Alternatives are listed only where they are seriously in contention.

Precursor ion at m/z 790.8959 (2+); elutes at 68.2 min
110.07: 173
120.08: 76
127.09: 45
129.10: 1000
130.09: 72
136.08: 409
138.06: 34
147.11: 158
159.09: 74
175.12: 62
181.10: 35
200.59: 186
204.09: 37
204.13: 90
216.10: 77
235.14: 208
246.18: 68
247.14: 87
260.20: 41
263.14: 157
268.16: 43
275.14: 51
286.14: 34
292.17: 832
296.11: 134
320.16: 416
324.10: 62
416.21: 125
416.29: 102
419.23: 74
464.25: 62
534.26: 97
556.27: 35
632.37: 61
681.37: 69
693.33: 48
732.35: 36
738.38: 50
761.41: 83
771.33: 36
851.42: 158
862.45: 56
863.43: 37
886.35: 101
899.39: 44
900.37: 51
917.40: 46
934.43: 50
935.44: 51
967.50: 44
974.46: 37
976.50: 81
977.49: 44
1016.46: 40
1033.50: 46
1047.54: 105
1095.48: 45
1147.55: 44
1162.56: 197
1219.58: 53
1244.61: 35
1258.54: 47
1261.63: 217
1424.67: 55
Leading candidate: (+57.02)-VYVDANTETDAVVK 0.80
Labelled peaks:
147.11 y1 +K
246.18 y2 +V
416.29 y4 +AV
632.37 y6 +TD
761.41 y7 +E
862.45 y8 +T
976.50 y9 +N
1047.54 y10 +A
1162.56 y11 +D
1261.63 y12 +V
1424.67 y13 +Y
320.16 b2 +(+57.02)-VY
419.23 b3 +V
534.26 b4 +D
130.09 y1-NH3
1244.61 y12-NH3
129.10 a1
292.17 a2
216.10 int(NT)
235.14 int(YV-CO)
263.14 int(YV)
286.14 int(VDA)
136.08 immonium Y

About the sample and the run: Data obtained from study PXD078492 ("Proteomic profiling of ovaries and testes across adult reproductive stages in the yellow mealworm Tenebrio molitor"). Origin (species): Tenebrio molitor. The study profiles the proteomes of adult yellow mealworm gonads to follow reproductive ageing. Ovaries and testes were taken from one eclosion cohort at 1, 20 and 50 days after eclosion: newly emerged adults, peak oviposition and post-peak. Sample conditions: material: ovary; time: 1 days post-eclosion. The protein sample was treated with trypsin for digestion. Acquisition: HCD on Q Exactive HF.